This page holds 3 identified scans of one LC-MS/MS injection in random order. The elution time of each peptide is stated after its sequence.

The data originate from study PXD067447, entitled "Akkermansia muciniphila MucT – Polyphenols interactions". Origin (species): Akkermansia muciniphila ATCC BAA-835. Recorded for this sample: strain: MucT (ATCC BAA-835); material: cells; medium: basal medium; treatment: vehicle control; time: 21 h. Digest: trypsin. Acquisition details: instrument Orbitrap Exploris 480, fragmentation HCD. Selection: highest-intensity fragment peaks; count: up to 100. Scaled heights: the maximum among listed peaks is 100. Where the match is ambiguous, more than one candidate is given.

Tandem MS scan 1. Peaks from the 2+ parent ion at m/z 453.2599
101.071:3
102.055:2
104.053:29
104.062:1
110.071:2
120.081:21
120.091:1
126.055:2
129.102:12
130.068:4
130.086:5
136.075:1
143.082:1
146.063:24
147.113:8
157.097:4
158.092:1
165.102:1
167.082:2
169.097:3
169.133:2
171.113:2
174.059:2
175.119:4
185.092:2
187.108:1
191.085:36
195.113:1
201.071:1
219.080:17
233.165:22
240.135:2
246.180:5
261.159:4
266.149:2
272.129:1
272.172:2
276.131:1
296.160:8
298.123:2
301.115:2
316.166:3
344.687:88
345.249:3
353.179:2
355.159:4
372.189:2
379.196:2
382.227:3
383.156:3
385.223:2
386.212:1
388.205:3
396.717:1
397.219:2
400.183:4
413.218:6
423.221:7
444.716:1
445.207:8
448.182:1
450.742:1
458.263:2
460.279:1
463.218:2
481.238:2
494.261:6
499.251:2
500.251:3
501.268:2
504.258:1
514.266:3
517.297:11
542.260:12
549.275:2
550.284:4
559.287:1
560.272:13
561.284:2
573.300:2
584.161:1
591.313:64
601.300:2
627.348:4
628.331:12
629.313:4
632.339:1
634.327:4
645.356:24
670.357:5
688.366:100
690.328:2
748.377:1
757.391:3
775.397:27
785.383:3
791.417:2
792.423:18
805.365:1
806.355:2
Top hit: LFQGDVVK [confident]
Assignments:
147.113 y1 +K
246.180 y2 +V
345.249 y3 +V
460.279 y4 +D
517.297 y5 +G
645.356 y6 +Q
792.423 y7 +F
396.717 y7^2+
261.159 b2 +LF
129.102 y1-18
130.086 y1-17
627.348 y6-18
628.331 y6-17
775.397 y7-17
388.205 y7-17^2+
372.189 b3-17
233.165 a2
301.115 internal QGD
400.183 internal QGDV
448.182 internal FQGD
101.071 imm Q
120.081 imm F
Likely also present: MSPPAFEK [z=2] - b2 219.080, y3 423.221, y4 494.261, y5 591.313, y6 688.366
tR = 19.2 min

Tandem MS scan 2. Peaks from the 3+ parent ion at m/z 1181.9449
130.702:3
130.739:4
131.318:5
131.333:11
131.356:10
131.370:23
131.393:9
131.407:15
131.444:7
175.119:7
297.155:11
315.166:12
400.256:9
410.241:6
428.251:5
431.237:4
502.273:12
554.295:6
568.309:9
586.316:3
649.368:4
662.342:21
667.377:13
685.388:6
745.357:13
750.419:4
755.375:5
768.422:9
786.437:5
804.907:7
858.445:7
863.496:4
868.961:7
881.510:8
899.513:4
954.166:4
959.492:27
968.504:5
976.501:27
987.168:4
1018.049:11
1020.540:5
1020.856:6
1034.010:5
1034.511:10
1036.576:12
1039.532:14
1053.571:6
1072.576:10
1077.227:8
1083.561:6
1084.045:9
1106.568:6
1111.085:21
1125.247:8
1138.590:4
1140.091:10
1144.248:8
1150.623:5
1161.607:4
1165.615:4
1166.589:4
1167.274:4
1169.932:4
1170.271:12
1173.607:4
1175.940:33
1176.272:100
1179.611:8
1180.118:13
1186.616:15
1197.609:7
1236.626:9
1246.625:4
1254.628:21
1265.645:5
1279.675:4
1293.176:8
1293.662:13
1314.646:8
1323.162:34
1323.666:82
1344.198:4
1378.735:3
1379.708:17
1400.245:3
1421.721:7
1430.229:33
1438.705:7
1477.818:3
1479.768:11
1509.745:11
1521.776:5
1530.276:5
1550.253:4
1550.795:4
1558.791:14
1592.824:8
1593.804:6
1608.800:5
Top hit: IGGSIGTVTLHNDIVDSQKVADHNITINEAQQR [confident]
Assignments:
175.119 y1 +R
431.237 y3 +QQ
502.273 y4 +A
745.357 y6 +NE
858.445 y7 +I
959.492 y8 +T
1072.576 y9 +I
1186.616 y10 +N
1323.666 y11 +H
662.342 y11^2+
1438.705 y12 +D
1509.745 y13 +A
755.375 y13^2+
1608.800 y14 +V
804.907 y14^2+
868.961 y15^2+ +K
976.501 y17^2+ +SQ
1034.010 y18^2+ +D
1083.561 y19^2+ +V
1140.091 y20^2+ +I
1197.609 y21^2+ +D
1254.628 y22^2+ +N
1323.162 y23^2+ +H
1379.708 y24^2+ +L
1430.229 y25^2+ +T
1479.768 y26^2+ +V
1530.276 y27^2+ +T
1558.791 y28^2+ +G
1125.247 y31^3+ +GSI
1144.248 y32^3+ +G
315.166 b4
428.251 b5 +I
586.316 b7 +GT
685.388 b8 +V
786.437 b9 +T
899.513 b10 +L
1036.576 b11 +H
1150.623 b12 +N
1265.645 b13 +D
1378.735 b14 +I
1477.818 b15 +V
1592.824 b16 +D
968.504 b19^2+ +SQK
1018.049 b20^2+ +V
1053.571 b21^2+ +A
1111.085 b22^2+ +D
1179.611 b23^2+ +H
1236.626 b24^2+ +N
1293.176 b25^2+ +I
1400.245 b27^2+ +TI
1521.776 b29^2+ +NE
1314.646 y23-17^2+
1421.721 y25-17^2+
1550.253 y28-17^2+
297.155 b4-18
410.241 b5-18
568.309 b7-18
667.377 b8-18
768.422 b9-18
881.510 b10-18
400.256 a5
1175.940 precursor-18^3+
1176.272 precursor-17^3+
1034.511 y18^2+ 13C
1180.118 b23^2+ 13C
tR = 28.4 min

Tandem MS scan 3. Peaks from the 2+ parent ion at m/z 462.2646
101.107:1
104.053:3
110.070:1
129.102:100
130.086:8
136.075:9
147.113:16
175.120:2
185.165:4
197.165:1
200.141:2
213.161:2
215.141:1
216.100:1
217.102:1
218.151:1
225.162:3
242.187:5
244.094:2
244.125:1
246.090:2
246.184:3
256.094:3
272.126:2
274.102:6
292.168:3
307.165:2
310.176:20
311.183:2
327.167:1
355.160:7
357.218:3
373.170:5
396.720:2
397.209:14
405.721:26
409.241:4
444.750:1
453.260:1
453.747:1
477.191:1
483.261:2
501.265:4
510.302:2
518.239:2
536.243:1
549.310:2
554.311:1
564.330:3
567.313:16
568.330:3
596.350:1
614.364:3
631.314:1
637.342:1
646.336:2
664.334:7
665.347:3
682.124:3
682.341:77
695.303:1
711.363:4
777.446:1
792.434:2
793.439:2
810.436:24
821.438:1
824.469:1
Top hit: LKDGTVYK [confident]
Assignments:
147.113 y1 +K
310.176 y2 +Y
409.241 y3 +V
567.313 y5 +GT
682.341 y6 +D
810.436 y7 +K
405.721 y7^2+
242.187 b2 +LK
129.102 y1-18
130.086 y1-17
664.334 y6-18
396.720 y7-18^2+
225.162 b2-17
397.209 b4-17
453.260 precursor-18^2+
453.747 precursor-17^2+
256.094 internal DGT-18
274.102 internal DGT
373.170 internal DGTV
101.107 imm K
136.075 imm Y
tR = 8.5 min